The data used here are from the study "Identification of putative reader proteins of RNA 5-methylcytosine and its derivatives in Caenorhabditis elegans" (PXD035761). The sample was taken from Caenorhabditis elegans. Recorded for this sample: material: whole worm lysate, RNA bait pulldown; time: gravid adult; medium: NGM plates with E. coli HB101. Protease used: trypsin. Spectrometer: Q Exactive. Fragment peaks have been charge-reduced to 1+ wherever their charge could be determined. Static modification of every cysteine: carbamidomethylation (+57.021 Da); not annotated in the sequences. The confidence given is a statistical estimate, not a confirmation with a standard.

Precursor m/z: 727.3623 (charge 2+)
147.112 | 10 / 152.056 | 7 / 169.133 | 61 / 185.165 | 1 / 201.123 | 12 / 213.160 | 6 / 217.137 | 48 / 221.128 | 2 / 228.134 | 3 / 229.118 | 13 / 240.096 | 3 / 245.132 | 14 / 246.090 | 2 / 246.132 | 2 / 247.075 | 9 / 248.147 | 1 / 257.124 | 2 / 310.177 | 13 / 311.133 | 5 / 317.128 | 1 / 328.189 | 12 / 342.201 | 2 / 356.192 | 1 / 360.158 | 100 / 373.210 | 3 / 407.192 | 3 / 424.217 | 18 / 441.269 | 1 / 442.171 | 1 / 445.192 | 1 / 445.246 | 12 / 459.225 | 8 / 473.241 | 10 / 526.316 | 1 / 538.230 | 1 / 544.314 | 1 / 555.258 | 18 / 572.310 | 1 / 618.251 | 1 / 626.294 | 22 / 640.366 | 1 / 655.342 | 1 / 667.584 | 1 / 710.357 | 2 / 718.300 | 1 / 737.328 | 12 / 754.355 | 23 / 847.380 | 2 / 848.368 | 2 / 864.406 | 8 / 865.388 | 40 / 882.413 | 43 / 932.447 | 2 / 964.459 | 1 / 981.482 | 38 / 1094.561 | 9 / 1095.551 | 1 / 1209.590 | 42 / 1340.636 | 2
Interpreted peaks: [(147.112, "y1"), (310.177, "y2"), (424.217, "y3"), (555.258, "y4"), (626.294, "y5"), (754.355, "y6"), (882.413, "y7"), (981.482, "y8"), (1094.561, "y9"), (1209.590, "y10"), (1340.636, "y11"), (245.132, "b2"), (360.158, "b3"), (473.241, "b4"), (572.310, "b5"), (407.192, "y3-NH3"), (538.230, "y4-NH3"), (737.328, "y6-NH3"), (865.388, "y7-NH3"), (964.459, "y8-NH3"), (217.137, "a2"), (445.246, "a4"), (544.314, "a5"), (185.165, "internal LV-CO"), (201.123, "internal DL-CO"), (213.160, "internal LV"), (228.134, "internal VQ"), (229.118, "internal DL"), (246.090, "internal MN"), (247.075, "internal MD"), (257.124, "internal QQ"), (317.128, "internal AMN"), (328.189, "internal DLV"), (356.192, "internal VQQ"), (459.225, "internal MDLV")]
Peptide: LMDLVQQAMNYK [secure]
Monoisotopic mass: 1452.7105 Da; Mass error: -0.3 ppm; Matched intensity: 83%; Backbone bonds with an ion: 11 of 11; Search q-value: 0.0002; Protein: Small nuclear ribonucleoprotein associated homolog 13 (snu-13, Q21568); Protein positions: 22-33; Species: Caenorhabditis elegans; Neutral mass: 1452.710 Da; Residues whose order the peaks leave open: none